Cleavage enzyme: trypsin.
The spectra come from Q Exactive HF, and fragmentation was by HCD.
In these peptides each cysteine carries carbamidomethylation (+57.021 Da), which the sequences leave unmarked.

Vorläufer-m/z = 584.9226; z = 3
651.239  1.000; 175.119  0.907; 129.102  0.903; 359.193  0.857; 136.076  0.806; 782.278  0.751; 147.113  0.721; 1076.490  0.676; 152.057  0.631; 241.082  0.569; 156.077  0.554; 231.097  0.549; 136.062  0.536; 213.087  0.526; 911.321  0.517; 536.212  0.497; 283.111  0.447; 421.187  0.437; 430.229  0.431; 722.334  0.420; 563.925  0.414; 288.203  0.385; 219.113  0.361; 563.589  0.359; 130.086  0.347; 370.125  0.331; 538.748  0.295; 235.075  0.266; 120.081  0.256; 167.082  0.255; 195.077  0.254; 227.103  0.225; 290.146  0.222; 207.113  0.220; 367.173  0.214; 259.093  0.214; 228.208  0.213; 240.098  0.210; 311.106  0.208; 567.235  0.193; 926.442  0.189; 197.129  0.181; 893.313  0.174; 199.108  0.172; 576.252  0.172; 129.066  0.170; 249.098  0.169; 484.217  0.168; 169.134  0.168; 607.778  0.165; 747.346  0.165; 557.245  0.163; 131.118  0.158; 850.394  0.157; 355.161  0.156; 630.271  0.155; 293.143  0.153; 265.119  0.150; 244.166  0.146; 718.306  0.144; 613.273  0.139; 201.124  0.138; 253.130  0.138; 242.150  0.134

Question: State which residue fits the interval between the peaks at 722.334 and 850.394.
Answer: Gap 128.060: glutamine (Q), residue mass 128.059.

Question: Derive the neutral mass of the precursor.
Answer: Taking the proton mass 1.00728 off the m/z and then multiplying by 3 gives 1751.746 Da.

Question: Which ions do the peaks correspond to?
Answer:
- y1 +K, 147.113
- y3 +PD, 359.193
- y4 +A, 430.229
- y6 +YE, 722.334
- y7 +Q, 850.394
- y9 +PE, 1076.490
- y9++, 538.748
- b2 +M[+15.9949]Y, 311.106
- y1-H2O, 129.102
- y1-NH3, 130.086
- b5-CH4SO, 613.273
- a2, 283.111
- precursor-CH4SO+++, 563.589
- int PEQ, 355.161
- int TQH, 367.173
- int PEQYEA, 718.306
- immonium Y, 136.076
- precursor-CH4SO+++ isotope, 563.925

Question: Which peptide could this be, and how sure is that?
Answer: {"M[+15.9949]YTQHPEQYEAPDK": "confident"}

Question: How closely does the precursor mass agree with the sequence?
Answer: m/z calculated: 584.9226. Resulting error: -0.1 ppm.

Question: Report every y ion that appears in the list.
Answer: y1, y3, y4, y6, y7 and y9.

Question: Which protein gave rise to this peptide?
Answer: Transportin-2 (TNPO2, O14787), residues 622 to 635.